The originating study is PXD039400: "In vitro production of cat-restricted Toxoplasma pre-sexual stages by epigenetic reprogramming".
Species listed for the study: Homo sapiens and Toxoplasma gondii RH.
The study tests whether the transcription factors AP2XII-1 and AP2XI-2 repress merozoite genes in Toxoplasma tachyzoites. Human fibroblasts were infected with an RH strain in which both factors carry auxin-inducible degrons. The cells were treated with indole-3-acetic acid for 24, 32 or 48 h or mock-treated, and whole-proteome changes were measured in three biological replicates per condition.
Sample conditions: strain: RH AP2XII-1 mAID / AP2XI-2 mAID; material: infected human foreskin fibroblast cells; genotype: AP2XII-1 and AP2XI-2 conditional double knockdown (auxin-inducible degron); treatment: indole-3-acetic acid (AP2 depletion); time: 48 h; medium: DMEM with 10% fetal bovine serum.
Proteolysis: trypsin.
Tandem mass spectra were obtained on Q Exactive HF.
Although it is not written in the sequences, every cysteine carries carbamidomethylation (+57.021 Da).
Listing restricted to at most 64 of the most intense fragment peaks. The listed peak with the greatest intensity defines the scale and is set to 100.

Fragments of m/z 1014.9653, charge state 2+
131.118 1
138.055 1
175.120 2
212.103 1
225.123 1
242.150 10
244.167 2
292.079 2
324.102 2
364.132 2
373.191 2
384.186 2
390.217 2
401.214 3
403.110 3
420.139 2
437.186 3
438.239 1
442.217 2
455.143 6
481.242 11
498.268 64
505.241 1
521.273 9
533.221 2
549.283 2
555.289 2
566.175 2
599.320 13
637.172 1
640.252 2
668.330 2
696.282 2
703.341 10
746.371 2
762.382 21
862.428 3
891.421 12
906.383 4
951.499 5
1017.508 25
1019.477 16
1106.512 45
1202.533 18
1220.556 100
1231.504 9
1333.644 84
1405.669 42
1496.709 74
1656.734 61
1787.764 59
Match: LQMCYLNSQEYTPPER, secure
Share of listed intensity explained: 82%
Bond coverage: 13 of 15
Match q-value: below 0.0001
Matched peaks:
131.118 1 none
138.055 1 none
175.120 2 y1
212.103 1 none
225.123 1 b2-17
242.150 10 b2
244.167 2 none
292.079 2 internal MC
324.102 2 internal CY
364.132 2 none
373.191 2 b3
384.186 2 y3-17
390.217 2 none
401.214 3 y3
403.110 3 none
420.139 2 internal QMC
437.186 3 internal CYL
438.239 1 none
442.217 2 none
455.143 6 internal MCY
481.242 11 y4-17
498.268 64 y4
505.241 1 none
521.273 9 none
533.221 2 b4
549.283 2 none
555.289 2 none
566.175 2 none
599.320 13 y5
637.172 1 none
640.252 2 none
668.330 2 none
696.282 2 b5
703.341 10 none
746.371 2 none
762.382 21 y6
862.428 3 none
891.421 12 y7
906.383 4 b7-17
951.499 5 none
1017.508 25 none
1019.477 16 y8
1106.512 45 y9
1202.533 18 y10-18
1220.556 100 y10
1231.504 9 none
1333.644 84 y11
1405.669 42 none
1496.709 74 y12
1656.734 61 y13
1787.764 59 y14